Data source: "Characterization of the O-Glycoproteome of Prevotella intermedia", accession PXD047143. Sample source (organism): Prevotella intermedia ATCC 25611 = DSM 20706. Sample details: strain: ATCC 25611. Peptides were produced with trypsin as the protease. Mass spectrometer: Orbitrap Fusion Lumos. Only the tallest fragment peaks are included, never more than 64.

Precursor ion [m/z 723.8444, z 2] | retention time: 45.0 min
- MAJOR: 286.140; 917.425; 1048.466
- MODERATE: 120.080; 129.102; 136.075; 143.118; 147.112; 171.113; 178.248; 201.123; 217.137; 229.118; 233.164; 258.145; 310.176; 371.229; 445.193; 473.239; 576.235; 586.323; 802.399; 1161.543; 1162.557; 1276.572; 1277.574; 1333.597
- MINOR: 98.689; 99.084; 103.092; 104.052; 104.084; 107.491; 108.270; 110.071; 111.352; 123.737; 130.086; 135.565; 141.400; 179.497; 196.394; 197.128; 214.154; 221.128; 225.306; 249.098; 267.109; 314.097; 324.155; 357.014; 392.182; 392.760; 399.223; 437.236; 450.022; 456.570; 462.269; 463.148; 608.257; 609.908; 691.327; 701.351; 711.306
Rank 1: LGDIMDTDLYYK - almost certain, 99%
Formula: C65H99N13O22S | Precursor mass error: -0.4 ppm | Explained intensity: 76% | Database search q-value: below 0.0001 | Precursor neutral mass: 1445.674 Da
Peak labels:
y1: 147.112
y2: 310.176
y3: 473.239
y4: 586.323
y5: 701.351
y6: 802.399
y7: 917.425
y8: 1048.466
y9: 1161.543
y10: 1276.572
y11: 1333.597
b2: 171.113
b3: 286.140
b4: 399.223
y1-H2O: 129.102
y1-NH3: 130.086
a2: 143.118
a3: 258.145
a4: 371.229
internal DI-CO: 201.123
internal DI: 229.118
internal DLY: 392.182
internal DTDL: 445.193
internal MDTD: 463.148
immonium M: 104.052
immonium Y: 136.075
y10 iso1: 1277.574